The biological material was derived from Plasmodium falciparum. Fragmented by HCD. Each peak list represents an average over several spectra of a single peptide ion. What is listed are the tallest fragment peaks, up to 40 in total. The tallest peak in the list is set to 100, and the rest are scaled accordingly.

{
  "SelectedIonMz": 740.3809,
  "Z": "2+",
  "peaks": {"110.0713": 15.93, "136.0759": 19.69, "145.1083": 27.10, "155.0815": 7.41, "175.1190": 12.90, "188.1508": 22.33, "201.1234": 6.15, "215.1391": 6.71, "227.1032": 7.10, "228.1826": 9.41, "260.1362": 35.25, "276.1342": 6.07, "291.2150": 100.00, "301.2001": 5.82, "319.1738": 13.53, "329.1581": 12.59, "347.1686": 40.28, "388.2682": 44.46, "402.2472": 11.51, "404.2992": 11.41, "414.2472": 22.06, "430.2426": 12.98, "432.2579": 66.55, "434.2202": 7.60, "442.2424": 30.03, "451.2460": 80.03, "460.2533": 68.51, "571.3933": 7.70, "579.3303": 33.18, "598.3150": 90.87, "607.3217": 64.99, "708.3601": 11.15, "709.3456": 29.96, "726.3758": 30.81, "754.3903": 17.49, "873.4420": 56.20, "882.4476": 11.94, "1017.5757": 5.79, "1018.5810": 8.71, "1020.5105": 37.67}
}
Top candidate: (+144.10)-DSLFFQFC(+57.02)K(+144.10) (confident)
Modifications: an iTRAQ 4-plex tag on the N-terminus, carbamidomethylation on C8 and an iTRAQ 4-plex tag on K9 | Molecular formula: C64[13C]6H102N14[15N]2O17S | Share of listed intensity explained: 79% | Bond coverage: 8 of 8 | Residues the ladder does not order: none
Fragment ions: y1 = 291.2150, y3 = 598.3150, y2 = 451.2460, b3 = 460.2533, a3 = 432.2579, b4 = 607.3217, y5 = 873.4420, b2 = 347.1686, y6 = 1020.5105, b1 = 260.1362, a4 = 579.3303, y4 = 726.3758, b3-H2O = 442.2424, y4-NH3 = 709.3456, intact tag = 145.1083, b5 = 754.3903, a2 = 319.1738, b2-H2O = 329.1581, b6 = 882.4476, y4-H2O = 708.3601, y2-NH3 = 434.2202, internal-SL = 201.1234, internal-FQ = 276.1342